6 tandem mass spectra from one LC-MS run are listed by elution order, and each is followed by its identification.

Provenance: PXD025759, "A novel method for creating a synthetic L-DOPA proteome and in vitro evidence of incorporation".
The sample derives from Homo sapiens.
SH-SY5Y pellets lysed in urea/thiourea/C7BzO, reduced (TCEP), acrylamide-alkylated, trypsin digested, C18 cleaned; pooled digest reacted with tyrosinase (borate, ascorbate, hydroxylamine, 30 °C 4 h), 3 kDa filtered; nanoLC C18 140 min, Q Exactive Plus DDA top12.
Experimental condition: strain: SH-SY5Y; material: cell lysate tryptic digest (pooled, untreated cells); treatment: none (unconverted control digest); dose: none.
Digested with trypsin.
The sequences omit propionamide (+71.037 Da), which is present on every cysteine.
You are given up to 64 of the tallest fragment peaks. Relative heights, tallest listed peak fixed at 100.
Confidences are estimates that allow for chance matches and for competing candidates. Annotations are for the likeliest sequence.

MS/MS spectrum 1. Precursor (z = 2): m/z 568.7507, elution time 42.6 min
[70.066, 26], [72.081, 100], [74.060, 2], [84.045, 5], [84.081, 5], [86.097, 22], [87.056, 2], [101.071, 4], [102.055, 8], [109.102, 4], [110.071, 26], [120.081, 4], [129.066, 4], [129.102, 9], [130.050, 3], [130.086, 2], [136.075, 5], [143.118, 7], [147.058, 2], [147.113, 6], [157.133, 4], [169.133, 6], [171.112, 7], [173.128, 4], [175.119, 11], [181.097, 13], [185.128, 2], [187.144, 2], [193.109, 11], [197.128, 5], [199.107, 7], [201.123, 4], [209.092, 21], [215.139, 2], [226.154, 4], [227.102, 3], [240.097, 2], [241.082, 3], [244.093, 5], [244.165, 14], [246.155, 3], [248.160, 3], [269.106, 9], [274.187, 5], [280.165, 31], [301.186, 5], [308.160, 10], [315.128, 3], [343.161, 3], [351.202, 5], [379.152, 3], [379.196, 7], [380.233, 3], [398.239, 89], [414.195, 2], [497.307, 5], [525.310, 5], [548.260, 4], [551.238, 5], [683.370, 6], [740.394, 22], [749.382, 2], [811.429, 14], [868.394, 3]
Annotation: 175.119 (y1); 868.394 (y6); 269.106 (b2); 379.152 (b3-H2O); 84.045 (immonium Q-NH3); 86.097 (immonium L/I); 101.071 (immonium Q); 110.071 (immonium H); 136.075 (immonium Y)
Candidate peptides:
  HMQLYCDR, 0.90
Precursor error: -3.0 ppm
Backbone bonds with an ion: 2 of 7
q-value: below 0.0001
Residues whose order the peaks leave open: H1-M2, Q3-D7
Probably co-isolated: EPVAGDAVPGPK/2 at m/z 568.80, with 147.113 (y1); 227.102 (b2); 244.165 (y2); 301.186 (y3); 398.239 (y4); 497.307 (y5); 683.370 (y7); 740.394 (y8); 811.429 (y9)

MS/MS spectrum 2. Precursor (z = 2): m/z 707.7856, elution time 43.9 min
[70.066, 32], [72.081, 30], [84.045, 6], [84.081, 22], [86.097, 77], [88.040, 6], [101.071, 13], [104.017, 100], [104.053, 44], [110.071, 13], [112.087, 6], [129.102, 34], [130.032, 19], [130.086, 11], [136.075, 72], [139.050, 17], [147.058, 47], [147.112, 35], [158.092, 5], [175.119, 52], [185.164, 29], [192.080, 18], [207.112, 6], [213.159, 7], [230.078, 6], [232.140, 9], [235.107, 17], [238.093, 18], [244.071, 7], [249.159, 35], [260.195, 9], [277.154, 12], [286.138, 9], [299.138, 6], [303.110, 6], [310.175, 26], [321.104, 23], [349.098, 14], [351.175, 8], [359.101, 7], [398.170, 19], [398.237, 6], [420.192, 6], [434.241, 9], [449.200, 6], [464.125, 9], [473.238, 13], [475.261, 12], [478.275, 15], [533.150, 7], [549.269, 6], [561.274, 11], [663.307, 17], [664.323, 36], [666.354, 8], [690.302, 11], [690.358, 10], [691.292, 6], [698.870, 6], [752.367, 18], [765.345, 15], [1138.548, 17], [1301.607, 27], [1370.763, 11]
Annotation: 147.112 (y1); 260.195 (y2); 434.241 (y3); 549.269 (y4); 765.345 (y6); 349.098 (b2); 464.125 (b3); 129.102 (y1-H2O); 130.086 (y1-NH3); 533.150 (b4-H2O); 147.058 (a1); 321.104 (a2); 72.081 (immonium V); 84.045 (immonium E-H2O); 84.081 (immonium K-NH3); 86.097 (immonium L/I); 88.040 (immonium D)
Candidate peptides:
  CCDSVSEDCIK, 0.99
Precursor error: -0.6 ppm
Backbone bonds with an ion: 7 of 10
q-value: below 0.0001
Residues whose order the peaks leave open: S4-V5, S6-E7

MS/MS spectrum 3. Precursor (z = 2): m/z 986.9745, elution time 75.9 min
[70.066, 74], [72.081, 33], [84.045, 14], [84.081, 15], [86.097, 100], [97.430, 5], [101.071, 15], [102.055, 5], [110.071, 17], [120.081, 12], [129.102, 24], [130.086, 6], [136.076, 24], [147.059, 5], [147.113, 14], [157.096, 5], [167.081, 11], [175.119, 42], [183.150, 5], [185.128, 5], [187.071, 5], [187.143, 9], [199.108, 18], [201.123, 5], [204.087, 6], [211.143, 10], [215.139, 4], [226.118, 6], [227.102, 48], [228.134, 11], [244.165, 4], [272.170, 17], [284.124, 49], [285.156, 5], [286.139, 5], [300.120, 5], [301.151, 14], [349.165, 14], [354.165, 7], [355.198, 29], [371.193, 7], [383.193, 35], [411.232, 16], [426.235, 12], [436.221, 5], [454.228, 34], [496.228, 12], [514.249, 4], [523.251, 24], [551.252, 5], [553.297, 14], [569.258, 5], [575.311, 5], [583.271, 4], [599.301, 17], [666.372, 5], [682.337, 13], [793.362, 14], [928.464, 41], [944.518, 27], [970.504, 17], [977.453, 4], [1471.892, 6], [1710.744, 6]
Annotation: 175.119 (y1); 349.165 (y2); 496.228 (y3); 793.362 (y6); 977.453 (y8); 187.071 (b2); 583.271 (b6); 682.337 (b7); 228.134 (int. GVA); 284.124 (int. PEG); 286.139 (int. EGV); 383.193 (int. PEGV); 454.228 (int. PEGVA); 553.297 (int. PEGVAV); 70.066 (immonium P); 72.081 (immonium V); 84.045 (immonium E-H2O); 86.097 (immonium L/I); 102.055 (immonium E); 120.081 (immonium F)
Candidate peptides:
  ADLPEGVAVSGPSPAEFCR, 0.90
Precursor error: -0.8 ppm
Backbone bonds with an ion: 8 of 18
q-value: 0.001
Residues whose order the peaks leave open: A1-D2, L3-G6, A8-G11, P12-S13, P14-E16

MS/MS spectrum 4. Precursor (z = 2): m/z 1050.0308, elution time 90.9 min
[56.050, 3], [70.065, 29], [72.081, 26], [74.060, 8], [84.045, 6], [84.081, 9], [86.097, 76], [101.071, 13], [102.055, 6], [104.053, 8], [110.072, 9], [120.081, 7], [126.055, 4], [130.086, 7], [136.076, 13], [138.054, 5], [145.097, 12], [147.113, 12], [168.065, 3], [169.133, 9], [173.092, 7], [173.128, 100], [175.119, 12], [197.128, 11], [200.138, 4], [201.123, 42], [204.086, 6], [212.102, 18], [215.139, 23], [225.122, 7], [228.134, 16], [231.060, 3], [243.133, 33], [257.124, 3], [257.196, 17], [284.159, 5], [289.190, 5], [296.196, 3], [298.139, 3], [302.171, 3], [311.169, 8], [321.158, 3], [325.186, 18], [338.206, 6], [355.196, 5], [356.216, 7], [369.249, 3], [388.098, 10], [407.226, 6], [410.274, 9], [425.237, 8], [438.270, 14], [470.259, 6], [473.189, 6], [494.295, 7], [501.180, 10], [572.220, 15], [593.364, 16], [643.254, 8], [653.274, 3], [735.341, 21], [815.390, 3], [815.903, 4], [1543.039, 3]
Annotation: 175.119 (y1); 735.341 (y6); 243.133 (b2); 356.216 (b3); 470.259 (b4); 225.122 (b2-H2O); 338.206 (b3-H2O); 102.055 (a1); 215.139 (a2); 296.196 (int. PVV); 311.169 (int. NPV); 325.186 (int. LNP); 425.237 (int. PVVE); 438.270 (int. LLNP); 70.065 (immonium P); 72.081 (immonium V); 74.060 (immonium T); 84.045 (immonium E-H2O); 86.097 (immonium L/I); 110.072 (immonium H); 120.081 (immonium F)
Candidate peptides:
  ELLNPVVEFVSHPSTTCR, 0.90
Precursor error: -2.2 ppm
Backbone bonds with an ion: 5 of 17
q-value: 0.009
Residues whose order the peaks leave open: E1-L2, P5-H12, P13-C17

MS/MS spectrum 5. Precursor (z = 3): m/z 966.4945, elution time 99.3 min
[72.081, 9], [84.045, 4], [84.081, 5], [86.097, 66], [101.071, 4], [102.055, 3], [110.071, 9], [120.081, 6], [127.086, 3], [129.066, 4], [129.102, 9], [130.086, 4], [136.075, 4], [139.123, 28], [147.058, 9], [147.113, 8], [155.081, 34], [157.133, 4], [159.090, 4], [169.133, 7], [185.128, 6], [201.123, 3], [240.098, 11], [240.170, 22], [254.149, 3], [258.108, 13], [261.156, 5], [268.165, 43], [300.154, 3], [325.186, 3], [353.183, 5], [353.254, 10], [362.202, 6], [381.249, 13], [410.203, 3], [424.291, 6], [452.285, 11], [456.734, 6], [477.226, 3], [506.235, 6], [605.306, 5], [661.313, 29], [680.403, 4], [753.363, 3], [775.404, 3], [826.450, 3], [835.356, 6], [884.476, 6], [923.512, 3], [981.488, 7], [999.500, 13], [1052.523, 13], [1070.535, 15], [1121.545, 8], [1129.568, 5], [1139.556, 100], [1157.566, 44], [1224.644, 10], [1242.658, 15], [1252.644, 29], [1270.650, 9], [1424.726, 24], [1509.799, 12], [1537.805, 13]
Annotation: 147.113 (y1); 261.156 (y2); 362.202 (y3); 477.226 (y4); 661.313 (y6); 835.356 (y7); 506.235 (b5); 605.306 (b6); 775.404 (b8); 456.734 (b9++); 999.500 (b10); 1070.535 (b11); 1157.566 (b12); 1270.650 (b13); 1424.726 (b15); 1537.805 (b16); 129.102 (y1-H2O); 130.086 (y1-NH3); 981.488 (b10-H2O); 1052.523 (b11-H2O); 1139.556 (b12-H2O); 1252.644 (b13-H2O); 84.045 (a1); 254.149 (a3); 1129.568 (a12); 1242.658 (a13); 127.086 (int. PG-CO); 155.081 (int. PG); 157.133 (int. LA-CO); 185.128 (int. LA); 201.123 (int. SI); 268.165 (int. IPG); 300.154 (int. ALD); 381.249 (int. IPGI); 452.285 (int. PGILA); 72.081 (immonium V); 84.081 (immonium K-NH3); 86.097 (immonium L/I); 101.071 (immonium Q); 110.071 (immonium H)
Candidate peptides:
  [Gln->pyro-Glu]-QVASHVGLHSASIPGILALDLCPSDTNK, 0.99
Precursor error: -4.7 ppm
Backbone bonds with an ion: 16 of 27
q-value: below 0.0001
Residues whose order the peaks leave open: Q1-H5, G7-L8, P14-G15, L17-L21, P23-S24

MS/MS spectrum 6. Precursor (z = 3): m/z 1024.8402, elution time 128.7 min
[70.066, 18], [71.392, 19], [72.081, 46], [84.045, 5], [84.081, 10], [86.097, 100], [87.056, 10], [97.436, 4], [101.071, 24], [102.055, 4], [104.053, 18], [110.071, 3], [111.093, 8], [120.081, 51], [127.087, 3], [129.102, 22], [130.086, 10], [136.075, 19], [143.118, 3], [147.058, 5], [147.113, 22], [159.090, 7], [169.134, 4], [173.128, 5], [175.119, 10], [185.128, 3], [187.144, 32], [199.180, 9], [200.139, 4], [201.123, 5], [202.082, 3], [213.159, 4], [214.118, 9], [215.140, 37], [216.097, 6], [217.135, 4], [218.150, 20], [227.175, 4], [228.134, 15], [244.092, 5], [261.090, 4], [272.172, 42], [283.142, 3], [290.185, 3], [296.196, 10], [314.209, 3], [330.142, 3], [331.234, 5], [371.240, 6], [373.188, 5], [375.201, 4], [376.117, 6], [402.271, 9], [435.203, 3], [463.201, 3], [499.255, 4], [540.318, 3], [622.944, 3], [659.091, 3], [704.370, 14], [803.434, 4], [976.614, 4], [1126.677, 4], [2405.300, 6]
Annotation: 147.113 (y1); 218.150 (y2); 331.234 (y3); 402.271 (y4); 704.370 (y6); 215.140 (b2); 129.102 (y1-H2O); 130.086 (y1-NH3); 200.139 (y2-H2O); 201.123 (y2-NH3); 314.209 (y3-NH3); 187.144 (a2); 185.128 (int. AL); 202.082 (int. NS); 214.118 (int. NV); 216.097 (int. SQ); 228.134 (int. LN); 244.092 (int. EN); 261.090 (int. ME); 330.142 (int. NSQ); 375.201 (int. FLN); 376.117 (int. MED); 72.081 (immonium V); 84.045 (immonium E-H2O); 84.081 (immonium K-NH3); 86.097 (immonium L/I); 87.056 (immonium N); 101.071 (immonium Q); 102.055 (immonium E); 104.053 (immonium M); 120.081 (immonium F)
Candidate peptides:
  TLMEDVENSFFLNVNSQVTTVCQALAK, 0.90
Precursor error: +1.4 ppm
Backbone bonds with an ion: 6 of 26
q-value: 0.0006
Residues whose order the peaks leave open: T1-L2, M3-V21, C22-Q23